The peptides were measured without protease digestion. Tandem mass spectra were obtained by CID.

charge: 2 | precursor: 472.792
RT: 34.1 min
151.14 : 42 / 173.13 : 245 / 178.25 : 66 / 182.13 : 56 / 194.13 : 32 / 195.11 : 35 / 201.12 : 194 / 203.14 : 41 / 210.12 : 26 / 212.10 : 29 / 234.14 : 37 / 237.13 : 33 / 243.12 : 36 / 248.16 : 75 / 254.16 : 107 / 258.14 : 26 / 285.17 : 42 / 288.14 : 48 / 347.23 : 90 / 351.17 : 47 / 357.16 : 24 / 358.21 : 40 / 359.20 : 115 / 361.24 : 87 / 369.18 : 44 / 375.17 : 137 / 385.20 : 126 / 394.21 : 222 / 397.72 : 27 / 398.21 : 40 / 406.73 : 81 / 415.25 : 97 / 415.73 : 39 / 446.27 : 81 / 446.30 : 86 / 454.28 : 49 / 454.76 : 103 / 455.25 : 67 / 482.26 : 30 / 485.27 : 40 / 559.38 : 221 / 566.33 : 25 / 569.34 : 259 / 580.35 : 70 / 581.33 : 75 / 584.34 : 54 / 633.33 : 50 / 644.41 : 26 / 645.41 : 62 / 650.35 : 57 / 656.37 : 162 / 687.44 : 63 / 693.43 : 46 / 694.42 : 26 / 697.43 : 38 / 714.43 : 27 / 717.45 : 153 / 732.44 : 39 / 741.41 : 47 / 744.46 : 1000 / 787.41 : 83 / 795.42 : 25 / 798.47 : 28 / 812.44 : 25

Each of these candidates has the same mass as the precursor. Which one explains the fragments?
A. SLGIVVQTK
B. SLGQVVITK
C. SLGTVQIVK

B: SLGQVVITK. Match counts for b and y ions: 7 for A, 11 for B and 5 for C.

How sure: 99%
Annotated peaks: {"173.13": "a2", "201.12": "b2", "248.16": "y2", "258.14": "b3", "361.24": "y3", "369.18": "b4-NH3", "485.27": "b5", "559.38": "y5", "566.33": "b6-H2O", "584.34": "b6", "687.44": "y6", "697.43": "b7", "744.46": "y7", "798.47": "b8"}